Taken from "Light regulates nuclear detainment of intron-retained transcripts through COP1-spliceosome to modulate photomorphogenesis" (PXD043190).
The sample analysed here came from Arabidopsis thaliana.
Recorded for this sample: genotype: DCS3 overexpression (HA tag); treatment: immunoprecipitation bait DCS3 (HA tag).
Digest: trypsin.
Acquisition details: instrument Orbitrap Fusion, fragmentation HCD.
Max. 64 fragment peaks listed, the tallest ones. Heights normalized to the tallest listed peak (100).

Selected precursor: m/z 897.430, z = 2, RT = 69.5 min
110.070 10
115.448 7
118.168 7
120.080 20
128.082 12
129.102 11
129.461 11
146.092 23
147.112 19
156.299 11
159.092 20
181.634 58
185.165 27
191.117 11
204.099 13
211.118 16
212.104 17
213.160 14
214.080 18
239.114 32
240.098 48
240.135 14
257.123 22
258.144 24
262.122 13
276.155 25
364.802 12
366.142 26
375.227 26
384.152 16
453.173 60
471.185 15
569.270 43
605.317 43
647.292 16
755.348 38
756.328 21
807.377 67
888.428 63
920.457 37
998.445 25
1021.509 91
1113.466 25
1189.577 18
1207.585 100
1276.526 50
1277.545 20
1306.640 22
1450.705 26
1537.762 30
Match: QQSGSVWTLSDTEVEK (99%)
PTMs: none | Formula: C76H120N20O30 | Calculated mass: 1792.8479 Da | Share of listed intensity explained: 61% | From protein: Uncharacterized protein At5g13310 (T31B5_130, Q9LYU5) | Location: 43-58 | Protein's organism: Arabidopsis thaliana | Measured neutral mass: 1792.845 Da | Residues the ladder does not order: G4-S5, S10-D11, T12-E13
Ion assignments: y10 = 1207.585, y9 = 1021.509, y7 = 807.377, parent-H2O++ = 888.428, b2-NH3 = 240.098, y5 = 605.317, b6-H2O = 569.270, b7-H2O = 755.348, y8 = 920.457, b2-H2O = 239.114, y14 = 1537.762, y3 = 375.227, y13 = 1450.705, y2 = 276.155, y2-H2O = 258.144, y11 = 1306.640, b2 = 257.123, b7-NH3 = 756.328, imm. W = 159.092, y1 = 147.112, y10-H2O = 1189.577, b4-NH3 = 384.152, b5-NH3 = 471.185, y1-H2O = 129.102